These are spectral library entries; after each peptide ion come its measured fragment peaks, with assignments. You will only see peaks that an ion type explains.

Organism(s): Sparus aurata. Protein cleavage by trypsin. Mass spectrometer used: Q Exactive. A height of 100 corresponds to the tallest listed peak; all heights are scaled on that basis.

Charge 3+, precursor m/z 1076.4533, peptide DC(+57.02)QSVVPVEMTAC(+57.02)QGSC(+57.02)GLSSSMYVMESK
234.144	46	y2
276.063	43	b2
289.094	35	int(C(+57.02)Q)
297.155	20	y5 2+
326.170	33	int(PVE)
345.177	19	y3-H2O
404.119	32	b3
473.144	69	b4-H2O
491.154	26	b4
494.226	78	y4
572.210	97	b5-H2O
590.223	37	b5
593.294	30	y5
629.293	20	int(PVEMTA)
689.288	43	b6
756.359	50	y6
974.418	23	y8
1061.460	45	y9
1148.488	100	y10
1318.596	27	y12
1622.671	36	y15
1910.779	21	y17
Certainty: almost certain, 99%